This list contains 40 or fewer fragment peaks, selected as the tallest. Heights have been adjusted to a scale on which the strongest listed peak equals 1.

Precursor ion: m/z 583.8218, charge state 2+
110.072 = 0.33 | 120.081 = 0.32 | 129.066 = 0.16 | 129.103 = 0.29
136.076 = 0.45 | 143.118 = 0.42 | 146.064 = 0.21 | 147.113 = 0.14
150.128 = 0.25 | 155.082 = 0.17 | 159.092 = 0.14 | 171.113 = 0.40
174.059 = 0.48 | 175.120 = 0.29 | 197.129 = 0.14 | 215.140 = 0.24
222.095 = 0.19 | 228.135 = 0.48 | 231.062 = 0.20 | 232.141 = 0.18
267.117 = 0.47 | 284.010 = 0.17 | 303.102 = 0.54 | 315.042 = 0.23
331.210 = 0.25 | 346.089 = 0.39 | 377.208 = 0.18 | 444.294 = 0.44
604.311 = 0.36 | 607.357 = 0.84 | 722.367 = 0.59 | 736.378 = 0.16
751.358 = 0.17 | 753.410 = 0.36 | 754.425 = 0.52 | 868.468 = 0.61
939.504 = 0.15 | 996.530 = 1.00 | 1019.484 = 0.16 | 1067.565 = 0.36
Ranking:
* VAGANFYIVGR, 99%
Theoretical neutral mass: 1165.6244 Da; Explained intensity: 51%; Cleavages seen: 10 of 10; Precursor neutral mass: 1165.629 Da; Order taken from the database: none
Labelled peaks:
175.120,y1
232.141,y2
331.210,y3
444.294,y4
607.357,y5
754.425,y6
868.468,y7
939.504,y8
996.530,y9
1067.565,y10
171.113,b2
228.135,b3
143.118,a2
129.066,int(AG)
120.081,Imm-F
136.076,Imm-Y

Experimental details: Sampled organism(s): Homo sapiens. Fragmentation = HCD.